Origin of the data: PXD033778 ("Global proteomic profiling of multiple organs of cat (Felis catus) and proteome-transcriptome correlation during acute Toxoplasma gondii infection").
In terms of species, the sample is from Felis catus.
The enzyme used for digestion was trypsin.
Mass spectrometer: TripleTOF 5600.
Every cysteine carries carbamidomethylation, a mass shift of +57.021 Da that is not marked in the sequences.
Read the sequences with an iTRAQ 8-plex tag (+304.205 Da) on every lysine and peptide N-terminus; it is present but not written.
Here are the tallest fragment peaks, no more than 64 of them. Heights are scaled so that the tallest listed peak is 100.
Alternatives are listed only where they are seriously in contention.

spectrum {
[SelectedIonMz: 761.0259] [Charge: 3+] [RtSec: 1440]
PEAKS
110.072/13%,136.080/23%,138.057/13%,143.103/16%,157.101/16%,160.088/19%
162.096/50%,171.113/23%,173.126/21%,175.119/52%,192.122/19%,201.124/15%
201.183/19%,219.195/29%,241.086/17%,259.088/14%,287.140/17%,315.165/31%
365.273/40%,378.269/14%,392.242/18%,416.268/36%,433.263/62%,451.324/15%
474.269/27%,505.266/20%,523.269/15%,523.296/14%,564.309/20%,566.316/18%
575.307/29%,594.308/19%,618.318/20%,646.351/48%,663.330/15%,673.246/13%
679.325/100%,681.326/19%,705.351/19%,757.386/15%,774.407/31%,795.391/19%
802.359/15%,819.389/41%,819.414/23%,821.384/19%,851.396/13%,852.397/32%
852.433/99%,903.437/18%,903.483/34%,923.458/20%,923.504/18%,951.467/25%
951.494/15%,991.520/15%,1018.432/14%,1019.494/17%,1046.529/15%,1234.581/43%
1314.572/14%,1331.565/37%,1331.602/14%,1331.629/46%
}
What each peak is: 175.12 y1 +R, 416.27 y3 +LQ, 618.32 y5 +SD, 705.35 y6 +S, 819.39 y7 +N, 1046.53 y9 +NL, 433.26 b1 +Q, 564.31 b2 +M, 802.36 y7-NH3, 1331.60 b9-H2O
Top hit: QMDPSQEDNLNSSDLQR (near certain, 99%)
PTMs: only the fixed ones | Chemical formula: C84[13C]7H149N28[15N]O37S | Error: -1.6 ppm | Bond coverage: 8 of 16 | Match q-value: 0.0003 | Protein: 5-azacytidine-induced protein 2 (AZI2, A0ABI7XAN3) | Protein's organism: Felis catus | Observed mass: 2280.056 Da | Residues whose order the peaks leave open: D3-D8, N9-L10, S13-D14, L15-Q16